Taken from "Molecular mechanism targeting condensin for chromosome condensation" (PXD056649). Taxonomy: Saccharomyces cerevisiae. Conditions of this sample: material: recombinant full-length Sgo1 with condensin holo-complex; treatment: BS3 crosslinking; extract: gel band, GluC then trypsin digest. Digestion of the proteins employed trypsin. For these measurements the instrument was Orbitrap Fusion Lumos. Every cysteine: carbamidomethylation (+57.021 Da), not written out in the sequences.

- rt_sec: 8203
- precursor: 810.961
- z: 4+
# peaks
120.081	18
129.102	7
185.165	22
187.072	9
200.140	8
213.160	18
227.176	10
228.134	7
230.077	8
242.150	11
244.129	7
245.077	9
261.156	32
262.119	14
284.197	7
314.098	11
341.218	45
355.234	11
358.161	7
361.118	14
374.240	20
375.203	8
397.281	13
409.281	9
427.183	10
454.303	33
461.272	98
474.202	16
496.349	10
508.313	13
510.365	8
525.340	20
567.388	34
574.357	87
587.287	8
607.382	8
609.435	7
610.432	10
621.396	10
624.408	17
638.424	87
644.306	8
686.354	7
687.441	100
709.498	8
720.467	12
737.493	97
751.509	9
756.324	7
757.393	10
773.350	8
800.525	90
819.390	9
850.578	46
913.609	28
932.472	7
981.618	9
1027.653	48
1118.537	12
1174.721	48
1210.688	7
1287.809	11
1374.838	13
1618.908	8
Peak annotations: 120.081 -> imm(F), 129.102 -> y(1)-H2O, 185.165 -> a(2), 187.072 -> int(GE), 200.140 -> int(NI-CO), 213.160 -> b(2), 227.176 -> int(LL), 228.134 -> int(NI), 230.077 -> int(DN), 242.150 -> int(LQ), 244.129 -> y(2)-NH3, 245.077 -> int(DE), 261.156 -> y(2), 262.119 -> int(FN), 284.197 -> int(LAV), 341.218 -> b(3), 355.234 -> int(LQL), 358.161 -> int(EID), 361.118 -> int(MDN), 374.240 -> y(3), 375.203 -> int(LFN), 397.281 -> int(LLAV), 454.303 -> b(4), 461.272 -> y(4), 474.202 -> int(IMDN), 567.388 -> b(5), 574.357 -> y(5), 610.432 -> a(6), 621.396 -> b(6)-NH3, 638.424 -> b(6), 687.441 -> y(6), 709.498 -> a(7), 720.467 -> b(7)-NH3, 737.493 -> b(7), 800.525 -> y(7), 850.578 -> b(8), 913.609 -> y(8), 981.618 -> b(9), 1027.653 -> y(9), 1174.721 -> y(10), 1210.688 -> b(11), 1287.809 -> y(11), 1374.838 -> y(12), 1618.908 -> y(14)
First choice: VLQLLAVIMDNIGEIDESLFNLLILSLNK, 99%
Molecular formula: C148H250N34O44S
Intensity explained: 86%
Bonds covered: 21 of 28
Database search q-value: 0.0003
From protein: Condensin complex subunit 3 (YCG1, Q06680)
Taxon: Saccharomyces cerevisiae
Precursor neutral mass: 3239.815 Da
Order taken from the database: V1-L2, D10-N11, I12-I15, D16-E17, N28-K29